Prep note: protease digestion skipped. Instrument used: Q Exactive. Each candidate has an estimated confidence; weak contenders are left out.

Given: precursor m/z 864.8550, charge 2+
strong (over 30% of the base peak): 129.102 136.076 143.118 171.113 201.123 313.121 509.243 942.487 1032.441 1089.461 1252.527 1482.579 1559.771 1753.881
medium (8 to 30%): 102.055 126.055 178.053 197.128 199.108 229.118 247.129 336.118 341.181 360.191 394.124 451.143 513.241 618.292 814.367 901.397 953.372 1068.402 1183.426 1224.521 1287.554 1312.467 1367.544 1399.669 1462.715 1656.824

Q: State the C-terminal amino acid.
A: D (aspartate).

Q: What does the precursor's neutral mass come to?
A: Using (m/z − 1.00728) × 2, the mass is 1727.695 Da.

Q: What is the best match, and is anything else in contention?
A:
* GLEDDQRSMGYDDLD (99%)

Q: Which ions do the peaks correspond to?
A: 136.076 -> Imm-Y | 143.118 -> a2 | 1482.579 -> b13 | 171.113 -> b2 | 1032.441 -> b9 | 1252.527 -> b11 | 1089.461 -> b10 | 247.129 -> y2 | 814.367 -> b7 | 229.118 -> y2-H2O | 102.055 -> Imm-E | 394.124 -> int. YDD | 451.143 -> int. GYDD | 901.397 -> b8 | 1367.544 -> b12 | 336.118 -> int. GYD

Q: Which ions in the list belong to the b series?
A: b2, b7, b8, b9, b10, b11, b12 and b13.

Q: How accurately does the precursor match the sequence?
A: Calculation gives m/z 864.8545, hence an error of +0.6 ppm.

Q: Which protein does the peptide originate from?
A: Catenin delta-1 (Ctnnd1, P30999), residues 281 to 295; the same sequence is also encoded elsewhere (other genes: 2).